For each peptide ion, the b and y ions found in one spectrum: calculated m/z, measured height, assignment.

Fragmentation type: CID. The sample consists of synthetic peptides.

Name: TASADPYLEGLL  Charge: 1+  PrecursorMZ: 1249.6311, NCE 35
544.334 10 "y5"
706.304 70 "b7"
707.397 10 "y6"
804.450 350 "y7"
819.388 170 "b8"
919.477 60 "y8"
948.431 370 "b9"
990.514 30 "y9"
1005.452 160 "b10"
1077.546 70 "y10"
1118.536 1000 "b11"

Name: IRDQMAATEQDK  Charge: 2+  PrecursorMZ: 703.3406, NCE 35
262.140 316 "y2"
270.192 105 "b2"
346.167 53 "y6²⁺"
385.219 368 "b3"
390.198 368 "y3"
447.205 53 "y8²⁺"
508.745 105 "b9²⁺"
513.278 158 "b4"
519.241 263 "y4"
572.774 105 "b10²⁺"
620.289 474 "y5"
630.288 421 "b11²⁺"
644.318 631 "b5"
646.799 237 "y11²⁺"
691.326 579 "y6"
715.356 631 "b6"
762.363 395 "y7"
786.393 737 "b7"
887.440 395 "b8"
893.403 105 "y8"
1016.483 1000 "b9"
1021.462 184 "y9"
1136.489 316 "y10"
1144.542 684 "b10"
1259.568 895 "b11"
1292.590 53 "y11"

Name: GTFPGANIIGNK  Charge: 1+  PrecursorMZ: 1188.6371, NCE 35
431.261 90 "y4"
544.345 90 "y5"
645.299 20 "b7"
658.388 100 "y6"
729.425 30 "y7"
758.383 70 "b8"
786.447 40 "y8"
871.467 110 "b9"
883.500 1000 "y9"
928.489 20 "b10"
1030.568 240 "y10"
1042.532 70 "b11"
1131.616 10 "y11"

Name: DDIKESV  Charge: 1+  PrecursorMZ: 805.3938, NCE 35
334.161 10 "y3"
344.145 210 "b3"
462.256 330 "y4"
472.240 160 "b4"
575.340 780 "y5"
601.283 1000 "b5"
688.315 610 "b6"
690.367 150 "y6"

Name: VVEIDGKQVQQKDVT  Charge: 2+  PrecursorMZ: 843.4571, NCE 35
328.187 90 "b3"
409.224 20 "y7²⁺"
441.271 90 "b4"
462.256 90 "y4"
484.774 20 "b9²⁺"
537.301 30 "y9²⁺"
548.803 20 "b10²⁺"
556.298 140 "b5"
565.812 40 "y10²⁺"
590.314 60 "y5"
612.833 60 "b11²⁺"
613.319 30 "b6"
623.325 60 "y11²⁺"
676.880 180 "b12²⁺"
679.867 130 "y12²⁺"
718.373 290 "y6"
734.394 930 "b13²⁺"
741.414 110 "b7"
744.389 190 "y13²⁺"
783.928 1000 "b14²⁺"
793.923 100 "y14²⁺"
817.441 120 "y7"
869.473 70 "b8"
945.500 70 "y8"
968.541 230 "b9"
1073.595 20 "y9"
1096.600 130 "b10"
1130.616 270 "y10"
1224.658 150 "b11"
1245.643 120 "y11"
1352.753 20 "b12"
1358.727 30 "y12"
1487.770 30 "y13"

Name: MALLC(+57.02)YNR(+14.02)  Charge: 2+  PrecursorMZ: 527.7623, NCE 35
189.135 50 "y1"
203.085 190 "b2"
303.178 60 "y2"
313.639 20 "y4²⁺"
316.169 520 "b3"
370.181 30 "y5²⁺"
426.723 520 "y6²⁺"
429.253 210 "b4"
462.242 80 "y7²⁺"
466.241 290 "y3"
589.284 110 "b5"
626.271 1000 "y4"
739.356 680 "y5"
752.347 40 "b6"
852.440 300 "y6"
866.390 30 "b7"
923.477 70 "y7"

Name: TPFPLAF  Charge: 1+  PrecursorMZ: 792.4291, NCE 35
237.123 20 "y2"
346.176 110 "b3"
350.207 40 "y3"
443.229 80 "b4"
447.260 990 "y4"
556.313 210 "b5"
594.329 760 "y5"
627.350 1000 "b6"
691.381 80 "y6"

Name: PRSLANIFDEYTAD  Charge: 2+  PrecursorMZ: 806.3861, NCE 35
254.161 83 "b2"
306.130 111 "y3"
341.193 28 "b3"
376.724 28 "b7²⁺"
454.277 139 "b4"
469.193 167 "y4"
507.772 111 "b9²⁺"
525.314 250 "b5"
572.293 167 "b10²⁺"
598.235 278 "y5"
639.357 583 "b6"
653.825 222 "b11²⁺"
704.349 889 "b12²⁺"
713.262 417 "y6"
739.867 1000 "b13²⁺"
752.441 917 "b7"
757.860 111 "y13²⁺"
860.331 306 "y7"
899.510 583 "b8"
973.415 56 "y8"
1014.537 750 "b9"
1087.458 83 "y9"
1143.579 639 "b10"
1158.495 83 "y10"
1306.643 528 "b11"
1407.690 56 "b12"

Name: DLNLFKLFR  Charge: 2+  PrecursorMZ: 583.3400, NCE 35
175.119 60 "y1"
229.118 270 "b2"
322.187 480 "y2"
343.161 40 "b3"
435.271 320 "y3"
469.285 1000 "y7²⁺"
525.827 270 "y8²⁺"
731.409 150 "b6"
844.493 260 "b7"
937.562 230 "y7"
991.561 170 "b8"

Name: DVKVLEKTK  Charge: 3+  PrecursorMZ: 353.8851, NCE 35
147.113 97 "y1"
188.631 65 "y3²⁺"
215.103 65 "b2"
248.160 97 "y2"
309.695 452 "y5²⁺"
343.198 32 "b3"
359.229 161 "y6²⁺"
376.255 129 "y3"
406.747 65 "b7²⁺"
423.276 1000 "y7²⁺"
442.266 194 "b4"
457.271 97 "b8²⁺"
472.811 516 "y8²⁺"
505.298 226 "y4"
555.350 65 "b5"
618.382 97 "y5"
684.393 32 "b6"
717.451 97 "y6"

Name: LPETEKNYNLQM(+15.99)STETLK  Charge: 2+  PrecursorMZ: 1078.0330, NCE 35
361.245 91 "y3"
570.277 364 "b5"
591.335 91 "y5"
678.367 273 "y6"
698.372 455 "b6"
793.398 182 "y13²⁺"
812.415 182 "b7"
825.402 273 "y7"
908.443 1000 "y15²⁺"
948.438 182 "b16²⁺"
953.461 273 "y8"
972.965 545 "y16²⁺"
975.478 364 "b8"
1004.980 182 "b17²⁺"
1021.491 727 "y17²⁺"
1066.545 273 "y9"
1089.521 182 "b9"
1180.588 636 "y10"
1202.605 455 "b10"
1330.664 273 "b11"
1343.651 455 "y11"
1457.694 1000 "y12"
1477.699 182 "b12"
1585.789 364 "y13"
1794.821 182 "b15"